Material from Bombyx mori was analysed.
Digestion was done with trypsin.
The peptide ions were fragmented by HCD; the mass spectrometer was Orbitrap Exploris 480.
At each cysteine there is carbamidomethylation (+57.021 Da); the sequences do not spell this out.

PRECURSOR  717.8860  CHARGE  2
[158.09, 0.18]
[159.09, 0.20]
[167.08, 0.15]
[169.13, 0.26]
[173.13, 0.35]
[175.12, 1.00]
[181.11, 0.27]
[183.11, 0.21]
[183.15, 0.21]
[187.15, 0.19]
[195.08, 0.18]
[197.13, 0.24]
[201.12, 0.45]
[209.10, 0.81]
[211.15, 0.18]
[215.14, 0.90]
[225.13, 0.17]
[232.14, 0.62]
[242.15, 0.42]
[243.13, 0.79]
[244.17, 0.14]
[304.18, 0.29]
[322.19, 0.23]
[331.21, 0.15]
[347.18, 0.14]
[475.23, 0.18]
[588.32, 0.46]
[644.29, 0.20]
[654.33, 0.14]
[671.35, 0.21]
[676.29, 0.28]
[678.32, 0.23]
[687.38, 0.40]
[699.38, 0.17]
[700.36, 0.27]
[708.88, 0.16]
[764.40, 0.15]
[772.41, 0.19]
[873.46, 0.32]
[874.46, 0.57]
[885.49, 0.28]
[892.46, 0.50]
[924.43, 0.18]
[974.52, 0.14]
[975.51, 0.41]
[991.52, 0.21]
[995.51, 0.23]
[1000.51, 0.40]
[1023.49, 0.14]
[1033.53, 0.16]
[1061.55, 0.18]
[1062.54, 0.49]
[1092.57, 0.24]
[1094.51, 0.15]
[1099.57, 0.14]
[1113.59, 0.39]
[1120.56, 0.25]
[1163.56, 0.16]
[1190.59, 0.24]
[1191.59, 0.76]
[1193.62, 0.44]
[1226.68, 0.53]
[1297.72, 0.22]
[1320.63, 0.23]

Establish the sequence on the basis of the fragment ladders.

Precursor: m/z 717.8860; charge: 2+; neutral mass: 1433.757 Da.

y series | from C-terminus | start H2O + H+ (19.018):
y1 175.12: +156.10 = R
y? 671.35: +496.23 = a gap of unknown composition
y? 772.41: +101.06 = T
y? 885.49: +113.08 = L/I
y? 1000.51: +115.02 = D
y? 1113.59: +113.08 = L/I
y? 1226.68: +113.09 = L/I
y? 1297.72: +71.04 = A
From: last y ion; to: whole peptide (MH+); difference: 137.04 = H

b ladder as read from the N-terminus, with a proton (1.007) as the base:
b2 209.10: +208.09 = a gap, perhaps A + H
b3 322.19: +113.09 = L/I

Together the steps give HALLDLT<gap 496.23>R, with each open stretch written as its mass. Any L could be I.

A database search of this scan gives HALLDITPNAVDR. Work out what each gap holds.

496.23: PNAVD, 496.228 by calculation
Total: 1433.763 Da calculated, 1433.757 Da from the precursor.

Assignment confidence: 90%
Interpreted peaks: 175.12 is y1, 209.10 is b2, 1226.68 is y11, 1000.51 is y9, 1113.59 is y10, 304.18 is b3-H2O, 885.49 is y8, 181.11 is a2, 322.19 is b3, 1297.72 is y12, 671.35 is y6, 772.41 is y7, 158.09 is y1-NH3, 708.88 is parent-H2O 2+, 654.33 is y6-NH3
Looks chimeric with: IEESTWVLQDGR [z=2] - 232.14 is y2, 243.13 is b2, 588.32 is y5, 687.38 is y6, 873.46 is y7, 1190.59 is y10